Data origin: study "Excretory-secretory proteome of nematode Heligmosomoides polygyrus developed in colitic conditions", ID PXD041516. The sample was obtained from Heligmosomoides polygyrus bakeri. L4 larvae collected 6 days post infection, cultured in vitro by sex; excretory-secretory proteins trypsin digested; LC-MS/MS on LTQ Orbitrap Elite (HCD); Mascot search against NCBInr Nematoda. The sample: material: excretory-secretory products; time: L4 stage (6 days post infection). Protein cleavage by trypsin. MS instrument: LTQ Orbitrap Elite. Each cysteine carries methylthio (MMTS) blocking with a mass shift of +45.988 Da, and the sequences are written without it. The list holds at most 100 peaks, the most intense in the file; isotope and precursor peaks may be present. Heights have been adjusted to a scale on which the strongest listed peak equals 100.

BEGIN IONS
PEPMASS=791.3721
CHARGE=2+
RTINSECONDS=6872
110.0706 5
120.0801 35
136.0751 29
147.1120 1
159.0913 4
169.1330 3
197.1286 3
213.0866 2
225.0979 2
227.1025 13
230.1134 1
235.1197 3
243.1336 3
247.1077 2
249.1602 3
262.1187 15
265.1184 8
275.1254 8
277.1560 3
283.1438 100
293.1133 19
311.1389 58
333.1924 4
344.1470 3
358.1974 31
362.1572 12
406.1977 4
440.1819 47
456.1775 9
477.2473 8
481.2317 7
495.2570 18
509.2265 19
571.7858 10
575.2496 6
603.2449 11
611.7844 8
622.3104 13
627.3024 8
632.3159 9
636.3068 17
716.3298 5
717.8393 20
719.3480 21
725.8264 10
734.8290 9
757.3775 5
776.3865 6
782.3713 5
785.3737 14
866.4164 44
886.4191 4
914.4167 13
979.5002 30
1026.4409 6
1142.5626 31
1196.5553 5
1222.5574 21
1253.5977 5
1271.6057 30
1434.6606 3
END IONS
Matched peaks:
358.1974 y3+ +PEL
495.2570 y4+ +H
632.3159 y5+ +H
719.3480 y6+ +S
866.4164 y7+ +F
979.5002 y8+ +L
1142.5626 y9+ +Y
571.7858 y9++
1271.6057 y10+ +E
636.3068 y10++
1434.6606 y11+ +Y
717.8393 y11++
311.1389 b2+ +FY
440.1819 b3+ +E
603.2449 b4+ +Y
716.3298 b5+ +L
725.8264 b11++
243.1336 y2-H2O+
477.2473 y4-H2O+
1253.5977 y10-H2O+
627.3024 y10-H2O++
283.1438 a2+
575.2496 a4+
782.3713 parent-H2O++
225.0979 int(SH)
227.1025 int(PE)
235.1197 int(HP)
249.1602 int(YL-CO)
265.1184 int(YE-CO)
275.1254 int(HH)
277.1560 int(YL)
293.1133 int(YE)
344.1470 int(SHH-H2O)
362.1572 int(SHH)
406.1977 int(EYL)
456.1775 int(YEY)
509.2265 int(FSHH)
110.0706 H immonium
120.0801 F immonium
136.0751 Y immonium
First choice: FYEYLFSHHPEL (confident)
Mods: none | Elemental formula: C78H100N16O20 | Calculated monoisotopic mass: 1580.7300 Da | Explained intensity: 83% | Bond coverage: 10 of 11 | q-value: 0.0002 | Observed mass: 1580.730 Da | Peptide ends: one end was not made by the enzyme | Order not fixed by the main ion series: P10-E11